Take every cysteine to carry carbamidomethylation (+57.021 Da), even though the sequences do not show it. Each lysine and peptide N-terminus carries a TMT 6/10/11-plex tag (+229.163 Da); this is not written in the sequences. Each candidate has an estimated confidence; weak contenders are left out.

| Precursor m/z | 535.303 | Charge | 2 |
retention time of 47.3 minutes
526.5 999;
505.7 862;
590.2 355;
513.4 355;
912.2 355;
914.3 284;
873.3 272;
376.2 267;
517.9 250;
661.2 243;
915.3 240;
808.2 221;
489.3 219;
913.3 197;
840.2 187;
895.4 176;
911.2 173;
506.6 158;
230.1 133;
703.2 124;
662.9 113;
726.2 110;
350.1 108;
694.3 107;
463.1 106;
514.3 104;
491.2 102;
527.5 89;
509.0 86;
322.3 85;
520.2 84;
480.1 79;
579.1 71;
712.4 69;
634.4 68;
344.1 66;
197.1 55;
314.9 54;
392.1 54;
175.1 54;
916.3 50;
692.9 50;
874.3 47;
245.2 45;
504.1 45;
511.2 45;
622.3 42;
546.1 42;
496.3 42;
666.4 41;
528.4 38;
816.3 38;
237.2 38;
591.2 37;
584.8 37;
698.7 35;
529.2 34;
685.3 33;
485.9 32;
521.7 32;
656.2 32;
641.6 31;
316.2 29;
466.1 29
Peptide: NFVAFSR 95%
Molecular formula: C47[13C]4H77N12[15N]O12 | Calculated mass: 1068.5919 Da | Matched intensity: 31% | Backbone bonds with an ion: 6 of 6 | Protein: Kelch-like protein 22 (Klhl22, Q99JN2) | Precursor neutral mass: 1068.591 Da | Order not shown by the fragments: none
Ion assignments: a1 = 316.2; b1 = 344.1; y3-NH3 = 392.1; a2 = 463.1; y4 = 480.1; b2 = 491.2; parent-H2O^2 = 526.5; y5 = 579.1; b3 = 590.2; b3 M+1 = 591.2; b4 = 661.2; y6 = 726.2; b5 = 808.2; b6 = 895.4

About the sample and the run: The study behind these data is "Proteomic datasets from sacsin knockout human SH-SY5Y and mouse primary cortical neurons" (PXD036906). The sample is from Mus musculus. The protease used was trypsin. The data were collected using CID fragmentation. Expect fragment mass errors of up to 0.5 m/z.